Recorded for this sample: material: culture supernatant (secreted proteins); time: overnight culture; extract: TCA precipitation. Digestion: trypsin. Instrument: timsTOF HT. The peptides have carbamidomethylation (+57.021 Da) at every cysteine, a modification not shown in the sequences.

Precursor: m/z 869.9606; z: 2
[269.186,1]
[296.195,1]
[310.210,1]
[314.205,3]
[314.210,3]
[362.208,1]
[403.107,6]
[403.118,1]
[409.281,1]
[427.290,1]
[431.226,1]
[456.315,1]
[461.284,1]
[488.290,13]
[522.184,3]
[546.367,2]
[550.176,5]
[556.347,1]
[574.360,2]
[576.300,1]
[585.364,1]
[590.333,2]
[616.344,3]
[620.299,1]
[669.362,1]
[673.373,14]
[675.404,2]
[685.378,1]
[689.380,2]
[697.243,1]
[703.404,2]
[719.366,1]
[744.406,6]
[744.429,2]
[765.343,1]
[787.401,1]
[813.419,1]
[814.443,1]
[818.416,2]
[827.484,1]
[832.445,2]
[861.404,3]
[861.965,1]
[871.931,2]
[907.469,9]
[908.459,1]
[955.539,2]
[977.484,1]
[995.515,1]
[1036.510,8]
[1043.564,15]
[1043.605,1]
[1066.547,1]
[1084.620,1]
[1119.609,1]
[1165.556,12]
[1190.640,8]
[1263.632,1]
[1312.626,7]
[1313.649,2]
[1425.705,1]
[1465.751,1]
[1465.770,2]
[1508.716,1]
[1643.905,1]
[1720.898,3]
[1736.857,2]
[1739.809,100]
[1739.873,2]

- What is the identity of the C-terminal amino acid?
  K, lysine.

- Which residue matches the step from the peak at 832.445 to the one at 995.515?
  Difference 163.070, in line with tyrosine (Y) (residue mass 163.063).

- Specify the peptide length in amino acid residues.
  Its length is 15 residues.

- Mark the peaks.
  y4 = 488.290, y5 +Q = 616.344, y6 +G = 673.373, y7 +A = 744.406, y8 +Y = 907.469, y9 +E = 1036.510, y10 +E = 1165.556, y11 +F = 1312.626, y12 +L = 1425.705, b3 +VLT = 314.205, b4 +L = 427.290, b5 +F = 574.360, b6 +E = 703.404, b7 +E = 832.445, b8 +Y = 995.515, b9 +A = 1066.547, b3-H2O = 296.195, b4-H2O = 409.281, b5-H2O = 556.347, b7-H2O = 814.443, a5 = 546.367, a6 = 675.404, TLF internal = 362.208

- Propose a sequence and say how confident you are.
  VLTLFEEYAGQPLMK, 99%

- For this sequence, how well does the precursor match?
  With a calculated m/z of 869.9578, the error comes to +3.2 ppm.